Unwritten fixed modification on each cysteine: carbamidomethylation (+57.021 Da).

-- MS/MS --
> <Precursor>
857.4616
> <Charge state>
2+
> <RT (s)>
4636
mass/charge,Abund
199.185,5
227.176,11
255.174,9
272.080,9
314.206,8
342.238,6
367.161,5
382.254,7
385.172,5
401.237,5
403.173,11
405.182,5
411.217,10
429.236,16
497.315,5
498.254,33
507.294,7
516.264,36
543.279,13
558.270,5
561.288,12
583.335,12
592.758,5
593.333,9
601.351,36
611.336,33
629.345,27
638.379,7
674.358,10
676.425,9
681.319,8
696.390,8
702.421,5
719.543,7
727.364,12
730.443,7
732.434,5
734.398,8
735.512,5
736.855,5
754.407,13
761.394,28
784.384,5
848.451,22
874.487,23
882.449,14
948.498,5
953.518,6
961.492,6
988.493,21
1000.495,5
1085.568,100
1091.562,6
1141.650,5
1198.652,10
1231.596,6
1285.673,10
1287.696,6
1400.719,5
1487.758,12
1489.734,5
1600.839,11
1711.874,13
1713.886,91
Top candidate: LLSDSLPNISLVEEGK
Confidence: firm
PTMs: none
Monoisotopic mass: 1712.9196 Da
Precursor error: -6.4 ppm
Order taken from the database: P7-N8, S10-L11, V12-K16
Fragment assignments:
b(2): 227.176
b(3): 314.206
a(4): 401.237
b(4)-H2O: 411.217
b(4): 429.236
b(5)-H2O: 498.254
b(5): 516.264
y(5)-H2O: 543.279
y(5): 561.288
a(6): 601.351
b(6)-H2O: 611.336
b(6): 629.345
y(7): 761.394
prec-H2O++: 848.451
y(8): 874.487
b(9): 953.518
y(10): 1085.568
y(11): 1198.652
y(13): 1400.719
y(14): 1487.758
y(15): 1600.839

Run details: The peptides come from proteins digested with trypsin. Spectrometer: timsTOF Pro.